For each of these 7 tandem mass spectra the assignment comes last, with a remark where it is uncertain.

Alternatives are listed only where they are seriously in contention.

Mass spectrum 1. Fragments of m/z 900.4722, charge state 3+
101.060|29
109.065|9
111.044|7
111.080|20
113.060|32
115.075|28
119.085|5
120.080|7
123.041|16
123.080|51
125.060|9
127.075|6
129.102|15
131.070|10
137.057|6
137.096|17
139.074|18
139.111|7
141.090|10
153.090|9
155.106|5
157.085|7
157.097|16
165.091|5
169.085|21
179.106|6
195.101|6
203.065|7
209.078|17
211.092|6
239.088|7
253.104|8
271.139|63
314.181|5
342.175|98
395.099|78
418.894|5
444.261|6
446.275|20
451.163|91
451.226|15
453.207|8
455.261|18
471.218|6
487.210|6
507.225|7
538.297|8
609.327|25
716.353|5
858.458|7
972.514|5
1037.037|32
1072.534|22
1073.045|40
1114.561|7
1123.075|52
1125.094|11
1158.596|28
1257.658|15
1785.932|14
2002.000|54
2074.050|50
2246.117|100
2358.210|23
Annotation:
| m/z | ion |
|---|---|
| 972.51 | y8 |
| 1158.60 | y10 |
| 1257.66 | y11 |
| 1785.93 | y16 |
| 2002.00 | y18 |
| 1037.04 | y19 2+ |
| 1072.53 | y20 2+ |
| 1123.08 | y21 2+ |
| 2358.21 | y22 |
| 157.10 | b1 |
| 271.14 | b2 |
| 342.18 | b3 |
| 455.26 | b4 |
| 1114.56 | y21-NH3 2+ |
| 538.30 | b5-H2O |
| 609.33 | b6-H2O |
| 129.10 | a1 |
| 314.18 | a3 |
Likeliest peptide: [Carbamyl]-INALTAASEAAC[Carbamidomethyl]LIVSVDETIKNPR
Match confidence: 0.40
Other candidates: anything else (confidence 0.60)

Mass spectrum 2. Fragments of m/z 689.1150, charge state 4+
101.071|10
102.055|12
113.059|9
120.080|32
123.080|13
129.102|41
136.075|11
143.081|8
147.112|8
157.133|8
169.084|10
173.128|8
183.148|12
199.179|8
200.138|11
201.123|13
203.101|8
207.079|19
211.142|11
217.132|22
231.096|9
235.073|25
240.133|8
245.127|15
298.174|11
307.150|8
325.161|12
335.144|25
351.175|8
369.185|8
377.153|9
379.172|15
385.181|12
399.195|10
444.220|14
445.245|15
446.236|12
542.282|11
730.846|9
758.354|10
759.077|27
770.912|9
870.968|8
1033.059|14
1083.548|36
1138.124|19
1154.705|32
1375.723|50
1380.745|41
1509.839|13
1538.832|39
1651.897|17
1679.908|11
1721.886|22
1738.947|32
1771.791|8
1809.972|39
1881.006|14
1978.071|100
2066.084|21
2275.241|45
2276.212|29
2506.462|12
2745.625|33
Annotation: no assignments
Likeliest peptide: unassigned

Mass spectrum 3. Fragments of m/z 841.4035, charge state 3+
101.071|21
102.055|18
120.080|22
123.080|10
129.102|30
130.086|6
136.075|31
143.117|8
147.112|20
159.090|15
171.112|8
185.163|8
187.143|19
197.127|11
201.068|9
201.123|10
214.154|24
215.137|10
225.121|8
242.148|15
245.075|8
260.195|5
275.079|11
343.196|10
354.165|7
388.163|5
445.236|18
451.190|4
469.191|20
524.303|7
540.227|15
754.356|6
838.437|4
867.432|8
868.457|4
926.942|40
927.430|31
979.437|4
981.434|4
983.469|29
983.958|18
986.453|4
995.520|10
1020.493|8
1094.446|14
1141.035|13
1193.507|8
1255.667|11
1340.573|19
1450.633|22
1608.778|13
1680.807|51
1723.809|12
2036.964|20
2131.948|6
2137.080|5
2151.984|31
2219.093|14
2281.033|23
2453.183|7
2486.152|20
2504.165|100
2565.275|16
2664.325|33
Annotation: no assignments
Likeliest peptide: no peptide assigned

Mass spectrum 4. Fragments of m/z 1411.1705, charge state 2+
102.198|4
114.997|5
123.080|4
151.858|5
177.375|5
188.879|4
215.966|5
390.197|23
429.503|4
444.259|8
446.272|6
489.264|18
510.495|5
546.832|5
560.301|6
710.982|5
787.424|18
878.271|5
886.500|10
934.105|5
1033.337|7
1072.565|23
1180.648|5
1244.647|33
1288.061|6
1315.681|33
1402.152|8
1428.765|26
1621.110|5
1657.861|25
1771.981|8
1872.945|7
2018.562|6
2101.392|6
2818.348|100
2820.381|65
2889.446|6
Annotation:
| m/z | ion |
|---|---|
| 390.20 | y4 |
| 489.26 | y5 |
| 560.30 | y6 |
| 787.42 | y8 |
| 886.50 | y9 |
| 1072.57 | y10 |
| 1244.65 | y12 |
| 1315.68 | y13 |
| 1428.77 | y14 |
| 1657.86 | y16 |
| 878.27 | b7 |
| 1033.34 | b9-NH3 |
| 1402.15 | precursor-NH3 2+ |
Likeliest peptide: M[Oxidation]QDQDEDATLTQLATAWVNLAVGGEK with an M+1 precursor
Match confidence: 0.90
Chemical formula: C119H190N32O45S; Bond coverage: 11 of 25; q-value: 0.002; Protein: Coatomer subunit epsilon (Cope, O89079); Order taken from the database: M1-D7, A8-L10, T11-Q12, T15-A16, N19-L20, G23-K26

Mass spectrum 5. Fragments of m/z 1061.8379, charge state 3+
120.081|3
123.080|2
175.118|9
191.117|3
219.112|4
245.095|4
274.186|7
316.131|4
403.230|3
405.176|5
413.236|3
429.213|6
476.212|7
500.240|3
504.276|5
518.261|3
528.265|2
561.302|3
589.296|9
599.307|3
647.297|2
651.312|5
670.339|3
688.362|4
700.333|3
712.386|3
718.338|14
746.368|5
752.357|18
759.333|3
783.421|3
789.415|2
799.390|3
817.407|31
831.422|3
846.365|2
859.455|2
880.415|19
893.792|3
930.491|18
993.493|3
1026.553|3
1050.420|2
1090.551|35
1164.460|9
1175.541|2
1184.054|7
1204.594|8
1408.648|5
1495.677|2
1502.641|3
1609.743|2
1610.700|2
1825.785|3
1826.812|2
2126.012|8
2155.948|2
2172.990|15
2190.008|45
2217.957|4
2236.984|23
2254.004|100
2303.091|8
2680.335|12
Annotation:
| m/z | ion |
|---|---|
| 175.12 | y1 |
| 274.19 | y2 |
| 403.23 | y3 |
| 504.28 | y4 |
| 651.31 | y5 |
| 752.36 | y6 |
| 880.42 | y7 |
| 993.49 | y8 |
| 1090.55 | y9 |
| 1204.59 | y10 |
| 2254.00 | y20 |
| 1184.05 | y21 2+ |
| 219.11 | b2 |
| 405.18 | b4 |
| 476.21 | b5 |
| 589.30 | b6 |
| 718.34 | b7 |
| 817.41 | b8 |
| 930.49 | b9 |
| 688.36 | y6-CH4SO |
| 1026.55 | y9-CH4SO |
| 2190.01 | y20-CH4SO |
| 2236.98 | y20-NH3 |
| 2303.09 | y21-CH4SO |
| 1175.54 | y21-NH3 2+ |
| 700.33 | b7-H2O |
| 799.39 | b8-H2O |
| 2172.99 | b21-H2O |
| 191.12 | a2 |
| 561.30 | a6 |
| 789.42 | a8 |
| 413.24 | internal-ALEV |
| 120.08 | Imm-F |
Likeliest peptide: AFADALEVIPMALSENSGM[Dioxidation]NPIQTM[Oxidation]TEVR
Match confidence: 0.90
Chemical formula: C134H219N35O48S3; Mass error: -0.5 ppm; Bond coverage: 17 of 28; Order taken from the database: A1-F2, A3-D4, P10-M19

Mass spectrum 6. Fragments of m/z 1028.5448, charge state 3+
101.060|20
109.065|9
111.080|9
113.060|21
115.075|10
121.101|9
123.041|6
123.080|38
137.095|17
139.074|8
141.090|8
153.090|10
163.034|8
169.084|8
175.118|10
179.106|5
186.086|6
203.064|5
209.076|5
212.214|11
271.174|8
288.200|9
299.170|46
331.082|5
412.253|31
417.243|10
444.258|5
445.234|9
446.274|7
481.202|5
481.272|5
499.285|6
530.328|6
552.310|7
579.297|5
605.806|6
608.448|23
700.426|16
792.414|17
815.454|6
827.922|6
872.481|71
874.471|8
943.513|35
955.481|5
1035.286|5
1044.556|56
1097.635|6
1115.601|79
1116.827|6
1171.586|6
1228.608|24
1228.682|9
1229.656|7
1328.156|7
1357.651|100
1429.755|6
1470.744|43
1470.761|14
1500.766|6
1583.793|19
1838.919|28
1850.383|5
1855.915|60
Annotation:
| m/z | ion |
|---|---|
| 175.12 | y1 |
| 288.20 | y2 |
| 417.24 | y3 |
| 530.33 | y4 |
| 700.43 | y6 |
| 815.45 | y7 |
| 872.48 | y8 |
| 943.51 | y9 |
| 1044.56 | y10 |
| 1115.60 | y11 |
| 1228.68 | y12 |
| 1429.76 | y14 |
| 186.09 | b2 |
| 299.17 | b3 |
| 412.25 | b4 |
| 499.29 | b5 |
| 579.30 | b12 2+ |
| 1228.61 | b13 |
| 1357.65 | b14 |
| 1470.74 | b15 |
| 792.41 | b16 2+ |
| 827.92 | b17 2+ |
| 1855.92 | b19 |
| 1328.16 | y27-NH3 2+ |
| 481.27 | b5-H2O |
| 552.31 | b6-H2O |
| 605.81 | b13-H2O 2+ |
| 1838.92 | b19-NH3 |
| 271.17 | a3 |
| 203.06 | internal-DS |
Likeliest peptide: [Carbamyl]-AAIISAEGDSKAAELIANSLATAGDGLIELR
Match confidence: 0.80
Other candidates: anything else (confidence 0.20)

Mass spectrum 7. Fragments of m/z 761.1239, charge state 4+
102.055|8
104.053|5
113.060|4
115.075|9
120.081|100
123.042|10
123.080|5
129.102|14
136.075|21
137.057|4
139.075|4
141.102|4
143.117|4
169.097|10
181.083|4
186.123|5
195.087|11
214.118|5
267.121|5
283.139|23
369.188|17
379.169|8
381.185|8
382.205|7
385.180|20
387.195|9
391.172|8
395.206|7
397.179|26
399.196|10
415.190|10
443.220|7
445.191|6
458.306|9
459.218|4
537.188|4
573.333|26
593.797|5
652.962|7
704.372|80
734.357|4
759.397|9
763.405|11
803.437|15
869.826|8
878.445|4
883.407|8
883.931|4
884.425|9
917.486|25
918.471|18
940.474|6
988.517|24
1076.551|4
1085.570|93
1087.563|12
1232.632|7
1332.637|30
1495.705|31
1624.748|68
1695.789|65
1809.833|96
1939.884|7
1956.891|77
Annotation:
| m/z | ion |
|---|---|
| 458.31 | y4 |
| 573.33 | y5 |
| 704.37 | y6 |
| 803.44 | y7 |
| 917.49 | y8 |
| 988.52 | y9 |
| 1085.57 | y10 |
| 1232.63 | y11 |
| 195.09 | b2 |
| 1332.64 | b11 |
| 1495.71 | b12 |
| 1624.75 | b13 |
| 1695.79 | b14 |
| 1809.83 | b15 |
| 1956.89 | b16 |
| 652.96 | b16 3+ |
| 1939.88 | b16-NH3 |
| 141.10 | internal-PA-CO |
| 169.10 | internal-PA |
| 186.12 | internal-NV-CO |
| 214.12 | internal-NV |
| 283.14 | internal-PAN |
| 382.21 | internal-PANV |
| 102.06 | Imm-E |
| 104.05 | Imm-M |
| 120.08 | Imm-F |
| 136.08 | Imm-Y |
Likeliest peptide: GHNC[Carbamidomethyl]PK[Crotonyl]PVLNFYEANFPANVMDVIAR
Match confidence: 0.65
Other candidates: anything else (confidence 0.35)

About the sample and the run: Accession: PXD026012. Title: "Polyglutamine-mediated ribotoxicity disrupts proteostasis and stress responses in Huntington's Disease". The study covers Homo sapiens and Mus musculus. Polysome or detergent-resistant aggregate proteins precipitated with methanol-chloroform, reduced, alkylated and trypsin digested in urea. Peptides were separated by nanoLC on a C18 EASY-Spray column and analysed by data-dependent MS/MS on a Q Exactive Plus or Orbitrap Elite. The sample was digested using trypsin. Peaks come from MaxQuant's processed lists, in which most multiply charged fragments are given as 1+.